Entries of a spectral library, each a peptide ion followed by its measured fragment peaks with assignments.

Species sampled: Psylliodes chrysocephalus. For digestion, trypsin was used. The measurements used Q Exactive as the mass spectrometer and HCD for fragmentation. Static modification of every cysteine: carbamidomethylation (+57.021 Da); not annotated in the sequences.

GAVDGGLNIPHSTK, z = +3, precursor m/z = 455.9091
101.0714	208 <a2>
110.0718	94 <imm. H>
115.0870	165
120.0810	317
129.0663	142 <b2>
129.1024	298 <y1-H2O>
130.0865	128 <y1-NH3>
131.0814	151
136.0756	167
142.1229	91
143.0817	149
143.1180	156
145.0969	89
147.1128	244 <y1>
159.0767	138
169.1333	73
171.1126	100
173.0924	93
175.1189	255
180.1017	202
183.1128	88
187.1080	93
187.1441	312
197.1286	166
199.1806	781
201.1230	92
215.1028	85
215.1387	141
227.1758	234
228.1346	176 <b3>
230.0770	200 <DGG internal>
235.1187	68
242.1501	70
244.1292	121
244.1641	144
258.1085	66
261.1262	71
285.1561	85 <y5++>
310.1763	79
315.1661	80 <a4>
335.1929	127 <y3>
342.1500	82
343.1587	83 <b4>
376.1916	91
423.2427	72
439.2665	71
508.2704	100
512.2819	66 <y10++>
520.3136	67
536.2240	192
539.2822	77
551.2898	62 <y5-H2O>
569.3046	679 <y5>
569.7966	119 <y11++>
631.3441	73
649.3571	64
651.3491	63
682.3976	95
683.2927	1000
695.3356	95
751.3998	114
767.3950	147
796.3951	378
846.3411	68
Confidence in the match: high